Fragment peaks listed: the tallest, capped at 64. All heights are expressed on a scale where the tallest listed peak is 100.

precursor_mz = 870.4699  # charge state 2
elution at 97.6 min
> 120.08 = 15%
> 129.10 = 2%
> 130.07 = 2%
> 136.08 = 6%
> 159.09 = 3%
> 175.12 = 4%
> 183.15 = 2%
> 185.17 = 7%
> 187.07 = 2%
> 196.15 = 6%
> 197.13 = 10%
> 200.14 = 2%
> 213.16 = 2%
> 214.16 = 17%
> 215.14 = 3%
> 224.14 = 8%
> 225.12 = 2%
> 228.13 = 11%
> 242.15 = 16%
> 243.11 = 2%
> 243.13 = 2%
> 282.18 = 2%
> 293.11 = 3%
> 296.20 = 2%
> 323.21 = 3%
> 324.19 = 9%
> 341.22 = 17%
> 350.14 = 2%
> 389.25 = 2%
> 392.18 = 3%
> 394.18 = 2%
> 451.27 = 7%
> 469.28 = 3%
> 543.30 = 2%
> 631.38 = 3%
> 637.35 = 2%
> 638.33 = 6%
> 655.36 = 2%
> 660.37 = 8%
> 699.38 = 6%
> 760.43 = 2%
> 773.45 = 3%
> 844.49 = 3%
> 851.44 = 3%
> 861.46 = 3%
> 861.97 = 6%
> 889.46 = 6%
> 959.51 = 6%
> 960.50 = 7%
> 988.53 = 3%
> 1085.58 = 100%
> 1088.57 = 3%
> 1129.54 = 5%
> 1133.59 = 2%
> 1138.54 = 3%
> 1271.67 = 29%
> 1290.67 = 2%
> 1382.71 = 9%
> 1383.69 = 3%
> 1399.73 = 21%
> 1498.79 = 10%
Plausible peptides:
1) QLVQWPVEELETLR - 0.99
Modifications: none; Formula: C79H126N20O24; Monoisotopic mass: 1738.9254 Da; Error: -0.1 ppm; Share of listed intensity explained: 76%; Backbone bonds with an ion: 10 of 13; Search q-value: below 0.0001; Measured neutral mass: 1738.925 Da; Order not fixed by the main ion series: Q1-L2, L10-E11, T12-L13
Peaks accounted for:
Imm-W	159.09
y1	175.12
int LV-CO	185.17
int PV	197.13
int VQ-CO	200.14
int LV	213.16
a2	214.16
int TL	215.14
b2-H2O	224.14
b2-NH3	225.12
int VQ	228.13
b2	242.15
int EL	243.13
b3-H2O	323.21
b3-NH3	324.19
b3	341.22
y3	389.25
b4-H2O	451.27
b4	469.28
y9^2	543.30
y5	631.38
b5-H2O	637.35
b5-NH3	638.33
b5	655.36
y6	760.43
prec-H2O^2	861.46
prec-H2O^2 13C	861.97
y7	889.46
y8	988.53
y9	1085.58
y10	1271.67
y11-NH3	1382.71
y11	1399.73
y12	1498.79

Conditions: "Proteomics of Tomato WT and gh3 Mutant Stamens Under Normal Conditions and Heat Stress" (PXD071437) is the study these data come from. Organism: Solanum lycopersicum. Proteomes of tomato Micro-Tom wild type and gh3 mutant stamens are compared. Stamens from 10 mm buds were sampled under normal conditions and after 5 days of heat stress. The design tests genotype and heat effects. The sample: strain: Micro-Tom; material: stamens from 10 mm floral buds. Cleavage enzyme: trypsin. Instrument = Q Exactive.